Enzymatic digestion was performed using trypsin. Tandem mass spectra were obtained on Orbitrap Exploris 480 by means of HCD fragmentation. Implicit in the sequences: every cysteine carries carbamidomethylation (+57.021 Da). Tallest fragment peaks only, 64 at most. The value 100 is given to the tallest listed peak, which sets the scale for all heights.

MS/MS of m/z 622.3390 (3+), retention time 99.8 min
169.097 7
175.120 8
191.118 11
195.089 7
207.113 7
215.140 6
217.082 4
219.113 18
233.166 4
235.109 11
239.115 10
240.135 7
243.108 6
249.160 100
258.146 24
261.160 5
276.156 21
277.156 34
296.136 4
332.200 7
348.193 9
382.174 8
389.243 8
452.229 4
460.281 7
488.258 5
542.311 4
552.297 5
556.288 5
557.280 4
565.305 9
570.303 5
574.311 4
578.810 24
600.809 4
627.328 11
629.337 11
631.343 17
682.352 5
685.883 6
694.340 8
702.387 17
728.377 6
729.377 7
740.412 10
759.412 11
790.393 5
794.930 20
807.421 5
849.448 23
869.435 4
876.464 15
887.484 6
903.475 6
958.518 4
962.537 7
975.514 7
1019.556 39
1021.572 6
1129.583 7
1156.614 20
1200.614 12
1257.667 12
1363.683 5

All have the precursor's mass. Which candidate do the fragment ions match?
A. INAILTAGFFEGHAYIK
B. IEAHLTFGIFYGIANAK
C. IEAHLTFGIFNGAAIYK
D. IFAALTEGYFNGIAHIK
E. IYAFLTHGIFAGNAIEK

Final answer: E, IYAFLTHGIFAGNAIEK.

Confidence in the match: 0.99
Marked peaks: AF-CO internal = 191.118; HG internal = 195.089; YA-CO internal = 207.113; LT internal = 215.140; AF internal = 219.113; FL-CO internal = 233.166; YA internal = 235.109; TH internal = 239.115; AGN internal = 243.108; a2 = 249.160; y2-H2O = 258.146; FL internal = 261.160; y2 = 276.156; b2 = 277.156; THG internal = 296.136; AFL internal = 332.200; b3 = 348.193; y3 = 389.243; y4 = 460.281; y11-NH3^2 = 570.303; y11^2 = 578.810; y12^2 = 629.337; y6 = 631.343; y13^2 = 685.883; y7 = 702.387; y14^2 = 759.412; y15^2 = 794.930; y8 = 849.448; y16^2 = 876.464; b8 = 903.475; y9 = 962.537; y10 = 1019.556; y11 = 1156.614; y12 = 1257.667